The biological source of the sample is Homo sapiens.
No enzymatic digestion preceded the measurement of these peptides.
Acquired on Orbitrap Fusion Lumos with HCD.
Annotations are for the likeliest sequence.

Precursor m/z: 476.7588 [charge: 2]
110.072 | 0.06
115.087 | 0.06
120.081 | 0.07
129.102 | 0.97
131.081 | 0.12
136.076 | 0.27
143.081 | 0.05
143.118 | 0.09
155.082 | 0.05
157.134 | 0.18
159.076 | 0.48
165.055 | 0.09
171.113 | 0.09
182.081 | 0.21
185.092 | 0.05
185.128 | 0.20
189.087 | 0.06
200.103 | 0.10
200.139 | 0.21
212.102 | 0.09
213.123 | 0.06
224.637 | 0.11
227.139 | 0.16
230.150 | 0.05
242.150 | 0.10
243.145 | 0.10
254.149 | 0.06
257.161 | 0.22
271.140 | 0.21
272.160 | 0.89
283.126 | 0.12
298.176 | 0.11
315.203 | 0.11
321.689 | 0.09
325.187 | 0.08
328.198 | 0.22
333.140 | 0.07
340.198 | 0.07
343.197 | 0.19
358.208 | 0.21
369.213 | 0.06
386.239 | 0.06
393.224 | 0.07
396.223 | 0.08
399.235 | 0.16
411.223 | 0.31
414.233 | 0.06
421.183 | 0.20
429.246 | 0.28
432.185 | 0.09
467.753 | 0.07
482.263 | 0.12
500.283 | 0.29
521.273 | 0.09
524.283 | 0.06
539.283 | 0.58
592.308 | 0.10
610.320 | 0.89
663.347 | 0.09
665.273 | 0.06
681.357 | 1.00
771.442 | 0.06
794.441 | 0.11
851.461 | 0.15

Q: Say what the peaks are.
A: int. AA-CO at 115.09 | a2 at 131.08 | immonium Y at 136.08 | int. AA at 143.08 | int. GL-CO at 143.12 | int. LA-CO at 157.13 | b2 at 159.08 | int. GL at 171.11 | y1 at 182.08 | int. LA at 185.13 | int. AAG at 200.10 | int. AK at 200.14 | int. KT at 230.15 | int. GLA at 242.15 | b3-H2O at 254.15 | int. GAK at 257.16 | int. AAGA at 271.14 | b3 at 272.16 | y2 at 283.13 | a4 at 315.20 | b4-H2O at 325.19 | int. AGAK at 328.20 | b4 at 343.20 | int. GAKT at 358.21 | a5 at 386.24 | b5-H2O at 396.22 | y3 at 411.22 | b5 at 414.23 | p-H2O++ at 467.75 | y4 at 482.26 | y5-H2O at 521.27 | b7-H2O at 524.28 | y5 at 539.28 | y6-H2O at 592.31 | y6 at 610.32 | y7-H2O at 663.35 | y7 at 681.36 | b9 at 771.44 | y8 at 794.44 | y9 at 851.46

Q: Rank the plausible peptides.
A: TGLAAGAKTY
Reliability: confident
Could also be: none

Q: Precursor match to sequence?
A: The computed m/z is 476.7585; the error is therefore +0.5 ppm.

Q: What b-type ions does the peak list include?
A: b2, b3, b4, b5 and b9.

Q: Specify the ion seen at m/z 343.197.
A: Ion: b4. m/z: 343.197. Corresponds to the first 4 residues (TGLA), charge 1+.